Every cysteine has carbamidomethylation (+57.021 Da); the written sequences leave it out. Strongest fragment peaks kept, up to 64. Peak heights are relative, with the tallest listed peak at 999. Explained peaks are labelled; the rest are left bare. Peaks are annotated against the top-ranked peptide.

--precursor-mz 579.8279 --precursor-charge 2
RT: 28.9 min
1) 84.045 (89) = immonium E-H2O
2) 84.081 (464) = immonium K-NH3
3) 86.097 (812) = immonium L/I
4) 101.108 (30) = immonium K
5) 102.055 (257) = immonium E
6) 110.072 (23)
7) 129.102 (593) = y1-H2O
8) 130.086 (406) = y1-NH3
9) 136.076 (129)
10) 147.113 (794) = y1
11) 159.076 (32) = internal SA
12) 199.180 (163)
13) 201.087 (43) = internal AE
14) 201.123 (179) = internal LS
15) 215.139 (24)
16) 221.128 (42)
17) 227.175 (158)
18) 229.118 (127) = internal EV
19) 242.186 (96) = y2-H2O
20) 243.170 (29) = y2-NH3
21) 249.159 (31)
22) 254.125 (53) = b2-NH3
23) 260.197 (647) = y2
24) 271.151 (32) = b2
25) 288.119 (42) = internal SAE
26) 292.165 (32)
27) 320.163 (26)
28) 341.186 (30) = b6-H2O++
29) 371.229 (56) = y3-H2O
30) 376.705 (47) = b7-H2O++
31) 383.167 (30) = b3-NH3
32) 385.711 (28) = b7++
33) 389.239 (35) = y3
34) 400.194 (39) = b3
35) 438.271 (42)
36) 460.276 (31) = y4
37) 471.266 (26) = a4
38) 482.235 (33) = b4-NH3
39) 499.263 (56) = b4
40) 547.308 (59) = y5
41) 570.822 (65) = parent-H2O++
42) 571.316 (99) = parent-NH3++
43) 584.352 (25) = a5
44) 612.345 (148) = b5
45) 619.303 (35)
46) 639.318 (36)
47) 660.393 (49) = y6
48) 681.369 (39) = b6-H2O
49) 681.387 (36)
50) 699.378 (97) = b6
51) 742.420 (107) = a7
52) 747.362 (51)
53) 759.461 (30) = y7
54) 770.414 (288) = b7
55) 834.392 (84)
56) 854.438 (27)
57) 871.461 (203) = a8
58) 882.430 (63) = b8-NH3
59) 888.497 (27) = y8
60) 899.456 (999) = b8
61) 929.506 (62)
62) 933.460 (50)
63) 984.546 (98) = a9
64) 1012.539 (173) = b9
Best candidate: NREVLSAELK
Assignment confidence: 0.99
Mods: none
Elemental formula: C49H87N15O17
Calculated mass: 1157.6404 Da
Mass error: +0.7 ppm
Protein: Glutathione S-transferase rho (A0A8P4G7K0)
Species: Dicentrarchus labrax
Measured neutral mass: 1157.641 Da
Residues the ladder does not order: N1-R2
Probably co-isolated: LLVSGAGASQEK [z=2] - b2 227.175, y6 619.303, y8 747.362, y9 834.392, y10 933.460

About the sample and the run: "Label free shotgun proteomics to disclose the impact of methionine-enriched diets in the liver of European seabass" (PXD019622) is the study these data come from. The biological source of the sample is Dicentrarchus labrax. Sample details: material: liver; time: 85 days of feeding. Peptides were produced with trypsin as the protease. The experiment used Q Exactive as its mass spectrometer.